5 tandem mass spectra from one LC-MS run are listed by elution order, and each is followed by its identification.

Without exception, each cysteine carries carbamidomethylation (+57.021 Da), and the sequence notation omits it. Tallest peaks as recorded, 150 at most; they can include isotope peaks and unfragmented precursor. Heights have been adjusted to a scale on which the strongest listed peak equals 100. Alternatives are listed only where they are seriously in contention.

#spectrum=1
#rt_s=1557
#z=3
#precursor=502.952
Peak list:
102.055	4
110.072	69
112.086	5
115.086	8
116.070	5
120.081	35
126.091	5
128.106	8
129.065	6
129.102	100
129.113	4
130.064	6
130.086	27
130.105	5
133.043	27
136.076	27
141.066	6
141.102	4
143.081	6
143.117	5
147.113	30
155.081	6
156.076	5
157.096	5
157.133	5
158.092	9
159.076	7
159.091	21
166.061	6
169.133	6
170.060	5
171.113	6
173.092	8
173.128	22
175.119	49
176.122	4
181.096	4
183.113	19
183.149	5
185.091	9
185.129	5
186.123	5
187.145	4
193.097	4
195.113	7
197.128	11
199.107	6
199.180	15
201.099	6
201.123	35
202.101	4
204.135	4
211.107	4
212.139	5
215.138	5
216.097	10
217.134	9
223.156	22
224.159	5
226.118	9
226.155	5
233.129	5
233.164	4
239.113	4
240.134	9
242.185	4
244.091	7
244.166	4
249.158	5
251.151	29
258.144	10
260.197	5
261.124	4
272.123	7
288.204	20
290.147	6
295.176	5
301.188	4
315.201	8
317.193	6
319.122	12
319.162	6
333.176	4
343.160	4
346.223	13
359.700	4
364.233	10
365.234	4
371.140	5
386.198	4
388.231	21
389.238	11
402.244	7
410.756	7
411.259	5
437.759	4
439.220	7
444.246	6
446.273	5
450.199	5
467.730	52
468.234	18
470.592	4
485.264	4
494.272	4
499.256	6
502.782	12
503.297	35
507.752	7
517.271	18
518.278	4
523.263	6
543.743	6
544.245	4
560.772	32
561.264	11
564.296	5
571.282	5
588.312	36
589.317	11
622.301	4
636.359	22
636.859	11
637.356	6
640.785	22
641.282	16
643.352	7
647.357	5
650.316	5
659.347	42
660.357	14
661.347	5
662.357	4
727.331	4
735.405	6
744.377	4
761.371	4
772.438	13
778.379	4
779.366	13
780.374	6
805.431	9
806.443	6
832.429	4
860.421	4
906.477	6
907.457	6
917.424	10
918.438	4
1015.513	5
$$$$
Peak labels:
* 175.119 = y1 +R
* 317.193 = y3 +AA
* 388.231 = y4 +A
* 517.271 = y5 +E
* 588.312 = y6 +A
* 659.347 = y7 +A
* 772.438 = y8 +L
* 1015.513 = y10 +DQ
* 251.151 = b2 +HL
* 364.233 = b3 +L
* 735.405 = b6 +KDQ
* 158.092 = y1-NH3
* 499.256 = y5-H2O
* 571.282 = y6-NH3
* 346.223 = b3-H2O
* 295.176 = b5-H2O²⁺
* 359.700 = b6-NH3²⁺
* 223.156 = a2
* 272.123 = int AAE
* 343.160 = int AAEA
* 102.055 = Imm-E
* 110.072 = Imm-H
* 112.086 = Imm-R-NH3
* 129.113 = Imm-R
* 176.122 = y1 13C
* 224.159 = a2 13C
* 365.234 = b3 13C
* 389.238 = y4 13C
* 518.278 = y5 13C
* 589.317 = y6 13C
Possible sequences:
  HLLKDQLAAEAAAR (secure)
PTMs: none
Bonds covered: 10 of 13
Neutral mass: 1505.834 Da

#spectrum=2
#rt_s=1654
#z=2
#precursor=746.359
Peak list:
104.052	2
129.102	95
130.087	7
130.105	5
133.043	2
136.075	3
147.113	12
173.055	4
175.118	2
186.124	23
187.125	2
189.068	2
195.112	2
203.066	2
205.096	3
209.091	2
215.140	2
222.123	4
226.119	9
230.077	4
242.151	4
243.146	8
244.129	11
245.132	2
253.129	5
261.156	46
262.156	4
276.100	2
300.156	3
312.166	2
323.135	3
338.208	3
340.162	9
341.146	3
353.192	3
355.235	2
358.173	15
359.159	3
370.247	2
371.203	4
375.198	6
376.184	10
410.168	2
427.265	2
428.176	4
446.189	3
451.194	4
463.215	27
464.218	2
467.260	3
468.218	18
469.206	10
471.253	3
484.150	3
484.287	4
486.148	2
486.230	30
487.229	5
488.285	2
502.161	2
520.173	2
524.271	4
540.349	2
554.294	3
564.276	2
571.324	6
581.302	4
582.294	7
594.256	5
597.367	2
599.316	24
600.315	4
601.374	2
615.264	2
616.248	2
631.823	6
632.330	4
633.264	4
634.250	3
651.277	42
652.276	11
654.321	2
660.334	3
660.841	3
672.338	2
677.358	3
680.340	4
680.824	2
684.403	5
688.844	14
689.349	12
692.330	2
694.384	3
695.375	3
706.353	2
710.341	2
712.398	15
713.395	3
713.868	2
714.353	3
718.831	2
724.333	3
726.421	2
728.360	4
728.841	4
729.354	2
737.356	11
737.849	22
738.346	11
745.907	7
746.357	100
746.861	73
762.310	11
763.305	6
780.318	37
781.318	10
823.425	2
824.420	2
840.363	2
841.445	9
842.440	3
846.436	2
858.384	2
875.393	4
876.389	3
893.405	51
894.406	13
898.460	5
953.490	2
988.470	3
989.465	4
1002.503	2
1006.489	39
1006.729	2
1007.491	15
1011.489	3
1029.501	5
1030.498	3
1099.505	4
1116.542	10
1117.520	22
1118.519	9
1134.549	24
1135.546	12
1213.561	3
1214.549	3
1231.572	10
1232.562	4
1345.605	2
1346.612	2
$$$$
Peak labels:
* 147.113 = y1 +K
* 261.156 = y2 +N
* 376.184 = y3 +D
* 463.215 = y4 +S
* 594.256 = y5 +M
* 651.277 = y6 +G
* 780.318 = y7 +E
* 893.405 = y8 +L
* 1006.489 = y9 +L
* 1134.549 = y10 +Q
* 631.823 = y11²⁺ +K
* 660.334 = y12²⁺ +G
* 688.844 = y13²⁺ +G
* 173.055 = b2 +DG
* 230.077 = b3 +G
* 358.173 = b4 +K
* 486.230 = b5 +Q
* 599.316 = b6 +L
* 712.398 = b7 +L
* 841.445 = b8 +E
* 898.460 = b9 +G
* 1029.501 = b10 +M
* 1116.542 = b11 +S
* 1231.572 = b12 +D
* 1345.605 = b13 +N
* 129.102 = y1-H2O
* 130.087 = y1-NH3
* 243.146 = y2-H2O
* 244.129 = y2-NH3
* 359.159 = y3-NH3
* 446.189 = y4-NH3
* 633.264 = y6-H2O
* 634.250 = y6-NH3
* 762.310 = y7-H2O
* 875.393 = y8-H2O
* 988.470 = y9-H2O
* 989.465 = y9-NH3
* 1117.520 = y10-NH3
* 680.340 = y13-NH3²⁺
* 340.162 = b4-H2O
* 341.146 = b4-NH3
* 468.218 = b5-H2O
* 469.206 = b5-NH3
* 581.302 = b6-H2O
* 582.294 = b6-NH3
* 694.384 = b7-H2O
* 695.375 = b7-NH3
* 823.425 = b8-H2O
* 1011.489 = b10-H2O
* 1099.505 = b11-NH3
* 1213.561 = b12-H2O
* 1214.549 = b12-NH3
* 571.324 = a6
* 684.403 = a7
* 737.356 = prec-H2O²⁺
* 737.849 = prec-NH3²⁺
* 746.357 = prec²⁺
* 186.124 = int GK
* 189.068 = int GM
* 203.066 = int SD
* 242.151 = int QL
* 276.100 = int GMS
* 300.156 = int LEG
* 355.235 = int QLL
* 370.247 = int KQL
* 371.203 = int GGKQ
* 427.265 = int GKQL
* 104.052 = Imm-M
* 130.105 = y1-H2O 13C
* 245.132 = y2-NH3 13C
* 464.218 = y4 13C
* 600.315 = b6 13C
* 632.330 = y11²⁺ 13C
* 652.276 = y6 13C
* 660.841 = y12²⁺ 13C
* 689.349 = y13²⁺ 13C
* 738.346 = prec-NH3²⁺ 13C
* 746.861 = prec²⁺ 13C
* 781.318 = y7 13C
* 876.389 = y8-H2O 13C
* 894.406 = y8 13C
* 1007.491 = y9 13C
* 1030.498 = b10 13C
* 1118.519 = y10-NH3 13C
* 1135.546 = y10 13C
* 1346.612 = b13 13C
Possible sequences:
  DGGKQLLEGMSDNK (secure)
PTMs: none
Bonds covered: 13 of 13
Neutral mass: 1490.703 Da

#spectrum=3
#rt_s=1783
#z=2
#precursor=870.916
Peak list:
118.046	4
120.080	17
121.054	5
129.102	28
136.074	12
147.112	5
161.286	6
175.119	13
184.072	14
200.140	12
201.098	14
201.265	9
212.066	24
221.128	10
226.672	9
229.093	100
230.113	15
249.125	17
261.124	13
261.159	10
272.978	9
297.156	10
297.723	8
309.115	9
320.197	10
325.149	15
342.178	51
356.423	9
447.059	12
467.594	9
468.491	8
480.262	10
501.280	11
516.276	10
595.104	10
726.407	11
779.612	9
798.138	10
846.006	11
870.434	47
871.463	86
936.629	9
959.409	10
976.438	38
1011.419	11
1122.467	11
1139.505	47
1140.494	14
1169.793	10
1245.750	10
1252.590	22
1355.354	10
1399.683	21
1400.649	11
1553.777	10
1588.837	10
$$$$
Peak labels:
* 147.112 = y1 +K
* 976.438 = y8
* 1139.505 = y9 +Y
* 1252.590 = y10 +L
* 229.093 = b2 +NN
* 342.178 = b3 +I
* 129.102 = y1-H2O
* 959.409 = y8-NH3
* 1122.467 = y9-NH3
* 212.066 = b2-NH3
* 325.149 = b3-NH3
* 201.098 = a2
* 261.159 = int IF
* 120.080 = Imm-F
* 136.074 = Imm-Y
Possible sequences:
  NNIFLYGCNNNNRK (probable)
PTMs: only the fixed ones
Bonds covered: 6 of 13
Neutral mass: 1739.817 Da

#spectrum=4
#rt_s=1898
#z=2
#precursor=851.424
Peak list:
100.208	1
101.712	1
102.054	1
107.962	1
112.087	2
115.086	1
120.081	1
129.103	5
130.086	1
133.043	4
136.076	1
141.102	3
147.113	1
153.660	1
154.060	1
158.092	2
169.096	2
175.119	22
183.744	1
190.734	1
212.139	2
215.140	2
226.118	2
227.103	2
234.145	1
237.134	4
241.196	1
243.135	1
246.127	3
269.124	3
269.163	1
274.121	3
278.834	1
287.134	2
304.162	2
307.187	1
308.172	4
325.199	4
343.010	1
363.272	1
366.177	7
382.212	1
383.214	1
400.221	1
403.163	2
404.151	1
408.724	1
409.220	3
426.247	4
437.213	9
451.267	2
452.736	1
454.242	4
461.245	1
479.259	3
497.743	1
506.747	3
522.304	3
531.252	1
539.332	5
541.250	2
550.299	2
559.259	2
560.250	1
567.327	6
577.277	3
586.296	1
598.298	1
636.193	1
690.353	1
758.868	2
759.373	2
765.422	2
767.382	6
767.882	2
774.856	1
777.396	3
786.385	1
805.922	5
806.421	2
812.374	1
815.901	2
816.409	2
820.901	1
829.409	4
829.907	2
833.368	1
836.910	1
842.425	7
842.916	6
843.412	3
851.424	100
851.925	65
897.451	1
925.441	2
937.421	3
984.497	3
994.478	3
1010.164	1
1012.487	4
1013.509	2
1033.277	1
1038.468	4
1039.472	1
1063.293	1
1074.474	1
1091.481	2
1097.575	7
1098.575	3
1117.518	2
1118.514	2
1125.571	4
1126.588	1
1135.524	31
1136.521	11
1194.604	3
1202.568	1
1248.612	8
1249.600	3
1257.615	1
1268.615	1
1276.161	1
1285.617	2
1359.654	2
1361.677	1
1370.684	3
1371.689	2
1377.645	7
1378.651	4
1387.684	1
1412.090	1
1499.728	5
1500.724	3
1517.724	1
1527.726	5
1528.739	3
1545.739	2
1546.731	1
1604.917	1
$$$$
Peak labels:
* 175.119 = y1 +R
* 304.162 = y2 +E
* 577.277 = y4 +CL
* 690.353 = y5 +I
* 777.396 = y6 +S
* 937.421 = y7 +C
* 1038.468 = y8 +T
* 1135.524 = y9 +P
* 1248.612 = y10 +L
* 1377.645 = y11 +E
* 767.382 = y12²⁺ +R
* 815.901 = y13²⁺ +P
* 169.096 = b2 +AP
* 325.199 = b3 +R
* 454.242 = b4 +E
* 567.327 = b5 +L
* 765.422 = b7 +PT
* 383.214 = b7²⁺
* 925.441 = b8 +C
* 1012.487 = b9 +S
* 506.747 = b9²⁺
* 1125.571 = b10 +I
* 1285.617 = b11 +C
* 1527.726 = b13 +LE
* 158.092 = y1-NH3
* 287.134 = y2-NH3
* 400.221 = y3-NH3
* 559.259 = y4-H2O
* 560.250 = y4-NH3
* 1117.518 = y9-H2O
* 1118.514 = y9-NH3
* 1359.654 = y11-H2O
* 758.868 = y12-NH3²⁺
* 307.187 = b3-H2O
* 308.172 = b3-NH3
* 437.213 = b4-NH3
* 550.299 = b5-NH3
* 994.478 = b9-H2O
* 497.743 = b9-H2O²⁺
* 141.102 = a2
* 426.247 = a4
* 539.332 = a5
* 984.497 = a9
* 1097.575 = a10
* 1257.615 = a11
* 1499.728 = a13
* 842.425 = prec-H2O²⁺
* 842.916 = prec-NH3²⁺
* 851.424 = prec²⁺
* 215.140 = int EL-CO
* 243.135 = int EL
* 246.127 = int IC-CO
* 274.121 = int IC
* 403.163 = int CLE
* 102.054 = Imm-E
* 112.087 = Imm-R-NH3
* 133.043 = Imm-C(cam)
* 759.373 = y12-NH3²⁺ 13C
* 767.882 = y12²⁺ 13C
* 816.409 = y13²⁺ 13C
* 843.412 = prec-NH3²⁺ 13C
* 851.925 = prec²⁺ 13C
* 1039.472 = y8 13C
* 1098.575 = a10 13C
* 1136.521 = y9 13C
* 1378.651 = y11 13C
* 1500.724 = a13 13C
* 1528.739 = b13 13C
Possible sequences:
  APRELPTCSICLER (secure)
PTMs: only the fixed ones
Bonds covered: 13 of 13
Neutral mass: 1700.833 Da

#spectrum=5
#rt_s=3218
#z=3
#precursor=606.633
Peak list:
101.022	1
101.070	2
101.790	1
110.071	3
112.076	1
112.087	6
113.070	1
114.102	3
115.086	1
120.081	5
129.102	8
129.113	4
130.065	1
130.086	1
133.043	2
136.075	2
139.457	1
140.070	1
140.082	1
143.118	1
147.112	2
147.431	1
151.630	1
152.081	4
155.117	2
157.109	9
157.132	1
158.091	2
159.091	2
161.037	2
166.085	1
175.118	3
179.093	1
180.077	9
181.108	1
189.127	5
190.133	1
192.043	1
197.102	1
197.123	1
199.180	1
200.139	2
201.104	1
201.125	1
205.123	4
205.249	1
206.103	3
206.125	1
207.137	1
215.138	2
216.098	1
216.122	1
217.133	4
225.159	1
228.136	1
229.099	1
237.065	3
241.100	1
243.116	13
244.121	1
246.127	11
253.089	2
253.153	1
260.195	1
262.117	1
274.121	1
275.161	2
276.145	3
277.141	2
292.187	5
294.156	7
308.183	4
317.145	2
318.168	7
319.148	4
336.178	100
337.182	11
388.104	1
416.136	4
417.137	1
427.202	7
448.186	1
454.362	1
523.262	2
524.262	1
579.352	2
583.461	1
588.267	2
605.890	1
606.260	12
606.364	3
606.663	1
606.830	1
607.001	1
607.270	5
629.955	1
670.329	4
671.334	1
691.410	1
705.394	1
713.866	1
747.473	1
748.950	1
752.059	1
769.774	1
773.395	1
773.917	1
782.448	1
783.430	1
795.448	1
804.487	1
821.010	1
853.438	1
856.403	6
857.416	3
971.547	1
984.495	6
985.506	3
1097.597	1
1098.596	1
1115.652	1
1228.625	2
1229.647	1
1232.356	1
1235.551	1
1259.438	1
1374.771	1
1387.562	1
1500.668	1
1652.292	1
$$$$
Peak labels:
* 175.118 = y1 +R
* 523.262 = y4 +SNF
* 670.329 = y5 +F
* 856.403 = y6 +W
* 984.495 = y7 +K
* 1228.625 = y9 +MI
* 274.121 = b2 +CI
* 157.109 = y1-H2O
* 158.091 = y1-NH3
* 133.043 = a1
* 246.127 = a2
* 101.070 = Imm-Q
* 112.087 = Imm-R-NH3
* 120.081 = Imm-F
* 129.113 = Imm-R
* 159.091 = Imm-W
* 524.262 = y4 13C
* 671.334 = y5 13C
* 985.506 = y7 13C
Possible sequences:
  CITSQMIKWFSNFR (probable)
PTMs: only the fixed ones
Bonds covered: 7 of 13
Neutral mass: 1816.877 Da

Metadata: Conditions of this sample: run type: standard. Peptide fragmentation: HCD. Material: synthetic peptides.